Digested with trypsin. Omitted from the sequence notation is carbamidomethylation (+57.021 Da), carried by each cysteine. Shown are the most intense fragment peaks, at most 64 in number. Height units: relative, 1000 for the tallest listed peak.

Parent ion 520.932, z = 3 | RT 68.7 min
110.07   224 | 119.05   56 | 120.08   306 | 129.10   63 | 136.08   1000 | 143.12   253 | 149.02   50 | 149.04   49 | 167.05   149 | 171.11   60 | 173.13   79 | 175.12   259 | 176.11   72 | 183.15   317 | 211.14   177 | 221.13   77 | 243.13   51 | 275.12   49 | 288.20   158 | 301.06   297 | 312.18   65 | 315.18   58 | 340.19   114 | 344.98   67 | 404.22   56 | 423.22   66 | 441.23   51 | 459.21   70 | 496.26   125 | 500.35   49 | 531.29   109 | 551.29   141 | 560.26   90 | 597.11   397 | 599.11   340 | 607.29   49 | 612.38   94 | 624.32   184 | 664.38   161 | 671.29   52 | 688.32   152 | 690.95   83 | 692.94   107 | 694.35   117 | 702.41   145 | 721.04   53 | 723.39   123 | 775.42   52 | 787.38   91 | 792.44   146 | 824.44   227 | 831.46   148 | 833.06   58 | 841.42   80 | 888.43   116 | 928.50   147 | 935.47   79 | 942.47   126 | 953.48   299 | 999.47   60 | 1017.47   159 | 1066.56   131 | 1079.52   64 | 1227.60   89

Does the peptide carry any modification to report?
Yes, it is modified: oxidation on M11.

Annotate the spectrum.
* 136.08 = Y immonium
* 953.48 = y8-CH4SO
* 175.12 = y1
* 143.12 = a2
* 824.44 = y7-CH4SO
* 110.07 = H immonium
* 624.32 = y5-CH4SO
* 1017.47 = y8
* 688.32 = y5
* 1066.56 = y9-CH4SO
* 496.26 = y4-CH4SO
* 723.39 = y6-CH4SO
* 888.43 = y7
* 340.19 = PLE internal
* 787.38 = y6
* 560.26 = y4
* 1227.60 = y10
* 459.21 = y3
* 312.18 = y2
* 171.11 = b2
* 999.47 = y8-H2O
* 671.29 = y5-NH3

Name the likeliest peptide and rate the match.
GLYPLETVQTM(ox)HR, 99%

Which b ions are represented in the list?
b2.